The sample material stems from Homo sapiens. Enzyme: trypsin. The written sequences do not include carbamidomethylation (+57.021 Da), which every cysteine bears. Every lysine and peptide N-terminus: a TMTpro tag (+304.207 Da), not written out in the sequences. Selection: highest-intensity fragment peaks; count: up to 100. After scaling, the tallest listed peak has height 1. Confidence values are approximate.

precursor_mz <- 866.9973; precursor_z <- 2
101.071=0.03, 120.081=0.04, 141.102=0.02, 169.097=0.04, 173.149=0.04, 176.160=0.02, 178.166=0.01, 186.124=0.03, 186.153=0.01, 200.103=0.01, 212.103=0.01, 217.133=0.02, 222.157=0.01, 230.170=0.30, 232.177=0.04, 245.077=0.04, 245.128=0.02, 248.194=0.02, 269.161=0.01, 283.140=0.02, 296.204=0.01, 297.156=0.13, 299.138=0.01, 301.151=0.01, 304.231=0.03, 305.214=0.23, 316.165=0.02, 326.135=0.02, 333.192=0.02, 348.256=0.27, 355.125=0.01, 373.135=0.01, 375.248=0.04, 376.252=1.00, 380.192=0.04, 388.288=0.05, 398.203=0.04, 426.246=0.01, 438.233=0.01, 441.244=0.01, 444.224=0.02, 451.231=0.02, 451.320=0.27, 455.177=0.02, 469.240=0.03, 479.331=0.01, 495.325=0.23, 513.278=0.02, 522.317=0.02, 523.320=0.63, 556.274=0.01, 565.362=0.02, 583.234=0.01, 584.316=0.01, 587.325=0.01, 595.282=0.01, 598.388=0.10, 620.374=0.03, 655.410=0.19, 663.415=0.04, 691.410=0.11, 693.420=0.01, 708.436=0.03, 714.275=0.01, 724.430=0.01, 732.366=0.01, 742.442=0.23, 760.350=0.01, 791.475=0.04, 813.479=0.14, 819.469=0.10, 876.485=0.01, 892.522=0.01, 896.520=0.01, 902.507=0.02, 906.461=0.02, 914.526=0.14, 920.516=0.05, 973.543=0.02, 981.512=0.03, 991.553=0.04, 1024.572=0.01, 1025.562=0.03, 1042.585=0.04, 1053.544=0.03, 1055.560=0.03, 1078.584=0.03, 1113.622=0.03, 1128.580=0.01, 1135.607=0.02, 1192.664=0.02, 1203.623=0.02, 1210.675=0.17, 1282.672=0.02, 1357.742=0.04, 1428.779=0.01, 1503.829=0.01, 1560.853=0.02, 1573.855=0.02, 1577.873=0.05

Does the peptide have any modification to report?
No, none to report.

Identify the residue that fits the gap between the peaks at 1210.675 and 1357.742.
Measured gap 147.067 versus residue mass 147.068: a match to phenylalanine (F).

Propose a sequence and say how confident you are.
1. AFPAQTASGFK (99%)

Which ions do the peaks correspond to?
101.071: Q immonium, 120.081: F immonium, 141.102: int(PA-28), 169.097: int(PA), 200.103: int(AQ), 217.133: int(FP-28), 245.128: int(FP), 283.140: int(AQT-18), 297.156: int(PAQ), 301.151: int(AQT), 305.214: tag ion, 316.165: int(FPA), 348.256: a1, 376.252: b1, 398.203: int(PAQT), 444.224: int(FPAQ), 451.320: y1, 469.240: int(PAQTA), 495.325: a2, 513.278: y7-17(2+), 523.320: b2, 556.274: int(PAQTAS), 598.388: y2, 620.374: b3, 655.410: y3, 663.415: a4, 691.410: b4, 724.430: y4-18, 742.442: y4, 791.475: a5, 813.479: y5, 819.469: b5, 892.522: a6, 896.520: y6-18, 902.507: b6-18, 914.526: y6, 920.516: b6, 973.543: b7-18, 991.553: b7, 1024.572: y7-18, 1025.562: y7-17, 1042.585: y7, 1078.584: b8, 1113.622: y8, 1135.607: b9, 1192.664: y9-18, 1210.675: y9, 1282.672: b10, 1357.742: y10